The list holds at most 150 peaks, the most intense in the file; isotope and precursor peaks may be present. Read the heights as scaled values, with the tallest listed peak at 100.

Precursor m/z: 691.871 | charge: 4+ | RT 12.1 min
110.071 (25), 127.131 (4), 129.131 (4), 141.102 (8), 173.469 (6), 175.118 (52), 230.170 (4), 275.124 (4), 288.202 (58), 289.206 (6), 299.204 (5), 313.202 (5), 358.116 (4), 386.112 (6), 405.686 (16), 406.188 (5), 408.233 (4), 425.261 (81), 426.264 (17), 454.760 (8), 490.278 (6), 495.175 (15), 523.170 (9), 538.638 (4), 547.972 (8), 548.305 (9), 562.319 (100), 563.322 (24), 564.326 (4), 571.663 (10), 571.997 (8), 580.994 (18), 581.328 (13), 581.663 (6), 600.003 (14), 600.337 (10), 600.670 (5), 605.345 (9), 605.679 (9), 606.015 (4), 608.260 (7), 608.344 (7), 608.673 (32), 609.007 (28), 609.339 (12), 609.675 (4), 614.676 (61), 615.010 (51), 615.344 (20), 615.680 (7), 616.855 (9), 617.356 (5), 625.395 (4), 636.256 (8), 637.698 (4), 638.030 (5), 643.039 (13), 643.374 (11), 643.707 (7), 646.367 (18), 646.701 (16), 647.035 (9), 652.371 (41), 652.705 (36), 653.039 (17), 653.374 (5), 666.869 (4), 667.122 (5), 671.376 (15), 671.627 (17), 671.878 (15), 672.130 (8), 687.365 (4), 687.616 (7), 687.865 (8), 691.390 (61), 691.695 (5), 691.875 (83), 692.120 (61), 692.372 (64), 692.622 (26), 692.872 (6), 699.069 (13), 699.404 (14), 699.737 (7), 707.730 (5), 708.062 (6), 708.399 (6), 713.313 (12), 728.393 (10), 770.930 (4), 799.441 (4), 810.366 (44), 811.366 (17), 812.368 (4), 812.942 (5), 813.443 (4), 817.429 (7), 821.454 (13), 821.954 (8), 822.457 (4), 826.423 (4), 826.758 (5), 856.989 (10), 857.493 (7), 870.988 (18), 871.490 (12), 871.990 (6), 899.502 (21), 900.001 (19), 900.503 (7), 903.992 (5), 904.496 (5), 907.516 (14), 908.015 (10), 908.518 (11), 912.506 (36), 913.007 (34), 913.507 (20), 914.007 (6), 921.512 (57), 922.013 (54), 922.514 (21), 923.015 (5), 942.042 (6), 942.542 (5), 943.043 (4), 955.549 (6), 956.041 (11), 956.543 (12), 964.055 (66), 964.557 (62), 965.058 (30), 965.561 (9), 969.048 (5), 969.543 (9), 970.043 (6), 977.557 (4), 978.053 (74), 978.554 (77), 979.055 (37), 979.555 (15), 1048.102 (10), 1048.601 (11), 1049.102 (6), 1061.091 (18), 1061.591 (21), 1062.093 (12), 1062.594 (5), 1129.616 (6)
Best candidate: [+229.1629]-RAPAPGEAPRPPNTVTIPC[+47.9847]HHIR, probability 90%
Formula: C116[13C]4H195N38[15N]O34S
Bond coverage: 14 of 22
Protein match: Putative woronin body protein (CTHT_0014000, G0S1L2)
Residues: 369-391
Neutral mass: 2763.455 Da
Annotated peaks: 175.118 y(1) | 288.202 y(2) | 425.261 y(3) | 562.319 y(4) | 713.313 y(5) | 810.366 y(6) | 405.686 y(6)++ | 625.395 b(4) | 313.202 b(4)++ | 454.760 b(7)++ | 490.278 b(8)++ | 616.855 b(10)++ | 770.930 b(13)++ | 821.454 b(14)++ | 547.972 b(14)+++ | 870.988 b(15)++ | 580.994 b(15)+++ | 921.512 b(16)++ | 614.676 b(16)+++ | 978.053 b(17)++ | 652.371 b(17)+++ | 826.423 b(21)+++ | 408.233 y(3)-NH3 | 608.344 b(10)-NH3++ | 812.942 b(14)-NH3++ | 912.506 b(16)-H2O++ | 969.048 b(17)-H2O++ | 969.543 b(17)-NH3++ | 687.365 precursor-H2O++++ | 687.616 precursor-NH3++++ | 275.124 internal HH | 386.112 internal PC[+47.9847]H | 523.170 internal PC[+47.9847]HH | 636.256 internal PC[+47.9847]HHI | 110.071 immonium H | 230.170 intact tag | 127.131 reporter ion | 129.131 reporter ion | 289.206 y(2) isotope | 406.188 y(6)++ isotope | 426.264 y(3) isotope | 548.305 b(14)+++ isotope | 563.322 y(4) isotope | 564.326 y(4) 2nd isotope | 581.328 b(15)+++ isotope | 581.663 b(15)+++ 2nd isotope | 615.010 b(16)+++ isotope | 615.344 b(16)+++ 2nd isotope | 615.680 b(16)+++ 3rd isotope | 617.356 b(10)++ isotope | 652.705 b(17)+++ isotope | 653.039 b(17)+++ 2nd isotope | 653.374 b(17)+++ 3rd isotope | 687.865 precursor-NH3++++ isotope | 811.366 y(6) isotope | 812.368 y(6) 2nd isotope | 813.443 b(14)-NH3++ isotope | 821.954 b(14)++ isotope | 822.457 b(14)++ 2nd isotope | 826.758 b(21)+++ isotope | 871.490 b(15)++ isotope | 871.990 b(15)++ 2nd isotope | 913.007 b(16)-H2O++ isotope | 913.507 b(16)-H2O++ 2nd isotope | 914.007 b(16)-H2O++ 3rd isotope | 922.013 b(16)++ isotope | 922.514 b(16)++ 2nd isotope | 923.015 b(16)++ 3rd isotope | 970.043 b(17)-NH3++ isotope | 978.554 b(17)++ isotope | 979.055 b(17)++ 2nd isotope | 979.555 b(17)++ 3rd isotope

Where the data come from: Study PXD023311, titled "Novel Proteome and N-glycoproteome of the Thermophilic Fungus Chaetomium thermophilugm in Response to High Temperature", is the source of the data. Species of origin: Thermochaetoides thermophila. Proteins were cut into peptides with trypsin. Note that the data were acquired on Q Exactive Plus with HCD fragmentation.